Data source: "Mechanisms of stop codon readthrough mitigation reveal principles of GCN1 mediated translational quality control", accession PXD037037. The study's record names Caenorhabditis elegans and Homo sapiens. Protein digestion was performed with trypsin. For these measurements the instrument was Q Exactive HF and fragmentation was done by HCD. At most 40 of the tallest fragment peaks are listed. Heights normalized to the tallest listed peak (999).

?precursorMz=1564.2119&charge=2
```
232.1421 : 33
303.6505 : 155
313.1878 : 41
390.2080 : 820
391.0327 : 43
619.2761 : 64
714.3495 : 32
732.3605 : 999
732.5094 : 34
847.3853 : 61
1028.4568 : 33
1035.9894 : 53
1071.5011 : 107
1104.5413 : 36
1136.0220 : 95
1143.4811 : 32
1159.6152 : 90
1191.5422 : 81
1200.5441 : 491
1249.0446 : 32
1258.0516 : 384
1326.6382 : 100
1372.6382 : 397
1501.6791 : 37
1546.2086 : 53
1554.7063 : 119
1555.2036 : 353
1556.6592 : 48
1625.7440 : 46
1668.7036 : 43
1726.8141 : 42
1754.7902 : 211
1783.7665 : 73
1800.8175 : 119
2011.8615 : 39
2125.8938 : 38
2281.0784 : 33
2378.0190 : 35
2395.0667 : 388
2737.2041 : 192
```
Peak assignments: 232.1421 [y2], 313.1878 [b3], 390.2080 [y4], 619.2761 [y7], 714.3495 [y8-H2O], 732.3605 [y8], 847.3853 [y9], 1035.9894 [y22(2+)], 1071.5011 [y23(2+)], 1104.5413 [y12], 1136.0220 [y24(2+)], 1191.5422 [y25-H2O(2+)], 1200.5441 [y25(2+)], 1249.0446 [y26-H2O(2+)], 1258.0516 [y26(2+)], 1326.6382 [b13], 1372.6382 [y15], 1501.6791 [y16], 1554.7063 [parent-H2O(2+)], 1555.2036 [parent-NH3(2+)], 1625.7440 [b16], 1754.7902 [b17], 1783.7665 [y19-NH3], 1800.8175 [y19], 2378.0190 [b24-NH3], 2395.0667 [b24], 2737.2041 [b28]
Peptide call: LQAALDDEEAGGRPAMEPGNGSLDLGGDSAGR at M+1 (confidence 40%)
Neutral mass: 3126.409 Da (M+1 peak)